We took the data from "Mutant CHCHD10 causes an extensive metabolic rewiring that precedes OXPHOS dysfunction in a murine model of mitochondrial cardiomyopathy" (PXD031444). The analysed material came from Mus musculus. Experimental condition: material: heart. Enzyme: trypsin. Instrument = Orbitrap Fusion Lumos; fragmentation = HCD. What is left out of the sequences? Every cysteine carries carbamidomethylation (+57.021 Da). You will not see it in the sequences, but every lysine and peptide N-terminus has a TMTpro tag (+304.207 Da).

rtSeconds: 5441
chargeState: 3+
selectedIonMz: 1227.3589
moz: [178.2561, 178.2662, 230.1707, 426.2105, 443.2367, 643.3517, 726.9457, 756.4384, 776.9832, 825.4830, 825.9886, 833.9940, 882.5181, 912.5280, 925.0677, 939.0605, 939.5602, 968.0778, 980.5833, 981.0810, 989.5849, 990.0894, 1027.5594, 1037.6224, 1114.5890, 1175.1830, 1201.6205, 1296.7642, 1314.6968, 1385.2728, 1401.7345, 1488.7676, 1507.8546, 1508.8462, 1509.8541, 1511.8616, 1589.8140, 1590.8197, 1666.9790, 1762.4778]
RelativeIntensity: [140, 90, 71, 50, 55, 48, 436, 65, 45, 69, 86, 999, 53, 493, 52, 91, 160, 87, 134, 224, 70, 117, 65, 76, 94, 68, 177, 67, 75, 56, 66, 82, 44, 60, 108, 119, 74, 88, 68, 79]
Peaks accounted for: 443.24: y4+; 643.35: y6+ +TV; 756.44: y7+ +L; 912.53: y9+ +GV; 1027.56: y10+ +D; 1114.59: y11+ +S; 1201.62: y12+ +S; 1314.70: y13+ +L; 1401.73: y14+ +S; 1488.77: y15+ +S; 1589.81: y16+ +T; 726.95: b7++; 1666.98: b9+ +VD; 833.99: b9++; 882.52: b10++ +P; 939.06: b11++ +L; 989.58: b12++ +T; 426.21: y4-NH3+; 825.48: b9-NH3++; 980.58: b12-H2O++; 981.08: b12-NH3++; 1037.62: b13-NH3++; 825.99: b9-NH3++ iso1; 939.56: b11++ iso1; 990.09: b12++ iso1; 1590.82: y16+ iso1
Putative peptide: KYRIPADVDPLTITSSLSSDGVLTVNGPR, probability 99%
Modified residues: only the fixed ones; Matched intensity: 79%; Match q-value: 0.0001; Source protein: Alpha-crystallin B chain (Cryab, P23927); Neutral mass: 3679.055 Da